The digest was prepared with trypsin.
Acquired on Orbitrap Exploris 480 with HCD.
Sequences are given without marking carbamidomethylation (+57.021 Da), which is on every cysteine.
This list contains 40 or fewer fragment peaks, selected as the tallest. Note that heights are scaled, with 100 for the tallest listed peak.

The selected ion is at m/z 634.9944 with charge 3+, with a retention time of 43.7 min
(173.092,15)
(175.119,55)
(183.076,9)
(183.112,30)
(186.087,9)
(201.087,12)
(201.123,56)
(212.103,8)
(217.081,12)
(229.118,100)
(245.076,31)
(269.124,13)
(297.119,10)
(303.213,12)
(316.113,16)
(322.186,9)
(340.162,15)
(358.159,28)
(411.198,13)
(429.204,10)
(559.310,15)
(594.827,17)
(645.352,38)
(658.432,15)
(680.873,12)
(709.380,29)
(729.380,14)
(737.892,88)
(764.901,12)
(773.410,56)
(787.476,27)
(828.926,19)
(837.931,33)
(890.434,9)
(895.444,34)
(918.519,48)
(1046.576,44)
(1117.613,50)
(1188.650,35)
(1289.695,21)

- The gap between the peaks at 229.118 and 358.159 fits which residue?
  That is a gap of 129.041, so it matches glutamate (E) (residue mass 129.043).

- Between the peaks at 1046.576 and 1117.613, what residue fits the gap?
  gap=71.037; residue=alanine (A); residue mass=71.037

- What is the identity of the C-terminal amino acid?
  Arginine (R).

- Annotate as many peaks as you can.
  int AT 173.092 | y1 175.119 | int EA-H2O 183.076 | int AGG 186.087 | int EA 201.087 | a2 201.123 | int DE-CO 217.081 | b2 229.118 | int DE 245.076 | y2 303.213 | int DEA 316.113 | b3 358.159 | y9^2+ 559.310 | y10^2+ 594.827 | y11^2+ 645.352 | y5 658.432 | y12^2+ 680.873 | y13^2+ 709.380 | y14-NH3^2+ 729.380 | y14^2+ 737.892 | y15-NH3^2+ 764.901 | y15^2+ 773.410 | y6 787.476 | y16-H2O^2+ 828.926 | y16^2+ 837.931 | y17^2+ 895.444 | y7 918.519 | y8 1046.576 | y9 1117.613 | y10 1188.650 | y11 1289.695

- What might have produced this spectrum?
  LDEAGGATAAQMELNKKR, 99%

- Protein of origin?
  Myosin heavy chain isoform C (MYH, G4V4Y8, Doryteuthis pealeii), residues 1150 to 1167 (not unique: other genes encoding it, 1).

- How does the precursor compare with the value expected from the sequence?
  The mass error is -0.8 ppm, as the calculated m/z is 634.9949.